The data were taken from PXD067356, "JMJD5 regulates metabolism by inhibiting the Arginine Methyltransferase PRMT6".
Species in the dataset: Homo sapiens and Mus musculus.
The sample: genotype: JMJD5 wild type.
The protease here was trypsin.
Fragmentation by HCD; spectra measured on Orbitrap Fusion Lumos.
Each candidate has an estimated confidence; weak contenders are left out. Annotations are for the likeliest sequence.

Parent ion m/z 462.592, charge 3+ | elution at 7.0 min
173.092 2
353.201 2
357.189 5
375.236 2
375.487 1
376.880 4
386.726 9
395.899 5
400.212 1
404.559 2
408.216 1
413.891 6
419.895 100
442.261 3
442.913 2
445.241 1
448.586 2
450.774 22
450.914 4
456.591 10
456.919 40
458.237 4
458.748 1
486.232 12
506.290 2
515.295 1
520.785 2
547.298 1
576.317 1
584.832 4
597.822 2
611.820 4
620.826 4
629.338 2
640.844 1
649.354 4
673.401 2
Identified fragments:
m/z 673.401: y6
m/z 450.774: y8^2
m/z 515.295: y9^2
m/z 395.899: y10^3
m/z 357.189: b3
m/z 486.232: b4
m/z 442.261: y8-NH3^2
m/z 506.290: y9-H2O^2
m/z 584.832: y10-NH3^2
m/z 649.354: y11-NH3^2
m/z 547.298: b10-NH3^2
m/z 611.820: b11-NH3^2
m/z 173.092: a2
m/z 458.237: a4
m/z 456.591: precursor-H2O^3
m/z 456.919: precursor-NH3^3
Call: AEREARLARGEK
Reliability: probable
Elemental formula: C56H100N22O19 | Intensity explained: 44% | Observed mass: 1384.754 Da